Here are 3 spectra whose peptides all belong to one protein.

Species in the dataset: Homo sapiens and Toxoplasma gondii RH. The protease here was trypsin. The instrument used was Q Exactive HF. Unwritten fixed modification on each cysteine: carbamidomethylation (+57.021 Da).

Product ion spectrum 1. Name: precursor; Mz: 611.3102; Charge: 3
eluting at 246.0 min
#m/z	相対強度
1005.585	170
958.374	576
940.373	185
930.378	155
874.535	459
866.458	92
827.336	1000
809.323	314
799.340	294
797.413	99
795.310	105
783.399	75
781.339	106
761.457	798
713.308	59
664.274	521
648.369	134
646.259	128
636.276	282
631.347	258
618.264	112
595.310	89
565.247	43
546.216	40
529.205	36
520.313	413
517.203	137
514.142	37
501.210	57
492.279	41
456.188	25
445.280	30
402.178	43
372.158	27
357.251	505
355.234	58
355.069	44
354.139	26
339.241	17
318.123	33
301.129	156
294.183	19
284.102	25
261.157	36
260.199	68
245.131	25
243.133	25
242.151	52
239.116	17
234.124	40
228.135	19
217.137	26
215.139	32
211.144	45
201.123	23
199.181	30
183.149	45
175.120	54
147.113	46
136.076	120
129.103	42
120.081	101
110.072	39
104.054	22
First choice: YHTDFYMLLQYPLK [0.99]
Fragment matches: b(6) at 827.336; y(6) at 761.457; b(7) at 958.374; b(5) at 664.274; y(3) at 357.251; y(7) at 874.535; y(4) at 520.313; b(6)-H2O at 809.323; a(6) at 799.340; a(5) at 636.276; y(5)-NH3 at 631.347; b(7)-H2O at 940.373; y(8) at 1005.585; b(2) at 301.129; a(7) at 930.378; b(4) at 517.203; y(5) at 648.369; b(5)-H2O at 646.259; Imm-Y at 136.076; Imm-F at 120.081; y(2) at 260.199; internal-LLQ at 355.234; internal-HTDF at 501.210; internal-LQ at 242.151; y(1) at 147.113; internal-PL at 211.144; internal-PL-CO at 183.149; b(3) at 402.178; y(1)-H2O at 129.103; Imm-H at 110.072; internal-HTD at 354.139; internal-ML-CO at 217.137; internal-ML at 245.131; Imm-M at 104.054; internal-HT at 239.116; y(3)-H2O at 339.241

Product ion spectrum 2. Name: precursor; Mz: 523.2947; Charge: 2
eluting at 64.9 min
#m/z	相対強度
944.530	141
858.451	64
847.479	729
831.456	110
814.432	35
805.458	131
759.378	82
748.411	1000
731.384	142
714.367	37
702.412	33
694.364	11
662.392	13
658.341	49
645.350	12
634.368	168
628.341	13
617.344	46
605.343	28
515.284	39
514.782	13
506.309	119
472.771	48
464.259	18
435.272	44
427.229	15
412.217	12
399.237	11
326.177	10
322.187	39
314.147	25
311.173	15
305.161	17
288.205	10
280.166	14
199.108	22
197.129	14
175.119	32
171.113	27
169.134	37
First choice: TPVNQAIFR [0.99]
Fragment matches: y(6) at 748.411; y(7) at 847.479; y(5) at 634.368; y(6)-NH3 at 731.384; y(8) at 944.530; y(4) at 506.309; y(8)^2 at 472.771; y(5)-NH3 at 617.344; y(3) at 435.272; y(2) at 322.187; internal-PV-CO at 169.134; y(1) at 175.119; a(2) at 171.113; internal-NQA at 314.147; b(2) at 199.108; y(8)-NH3^2 at 464.259; y(2)-NH3 at 305.161; internal-PVN at 311.173; internal-NQAI at 427.229; internal-PV at 197.129; b(3)-H2O at 280.166; prec-NH3^2 at 514.782; b(4) at 412.217

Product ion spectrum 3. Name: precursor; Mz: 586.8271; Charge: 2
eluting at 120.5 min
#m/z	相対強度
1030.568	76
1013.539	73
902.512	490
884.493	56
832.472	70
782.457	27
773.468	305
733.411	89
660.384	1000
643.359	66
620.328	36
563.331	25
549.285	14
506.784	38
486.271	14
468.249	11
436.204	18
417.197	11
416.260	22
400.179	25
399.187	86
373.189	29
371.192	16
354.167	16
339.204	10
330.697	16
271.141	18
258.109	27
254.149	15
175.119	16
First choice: AAQELPFQLR [0.99]
Fragment matches: y(5) at 660.384; y(7) at 902.512; y(6) at 773.468; y(8) at 1030.568; y(8)-NH3 at 1013.539; y(5)-NH3 at 643.359; y(7)-H2O at 884.493; y(8)-H2O^2 at 506.784; internal-PFQ at 373.189; internal-QE at 258.109; b(4) at 400.179; y(4) at 563.331; y(3) at 416.260; b(3) at 271.141; y(1) at 175.119; y(5)^2 at 330.697; internal-QEL at 371.192; internal-LPFQ at 486.271; internal-QELP at 468.249

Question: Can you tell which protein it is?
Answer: aspartate--tRNA ligase (BN1205_046930, V4ZGI5, Toxoplasma gondii).

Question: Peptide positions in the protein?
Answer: AAQELPFQLR (418-427), TPVNQAIFR (457-465), YHTDFYMLLQYPLK (656-669).

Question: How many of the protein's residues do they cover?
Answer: Residues covered: 33; residues in the protein: 773; coverage: 4%.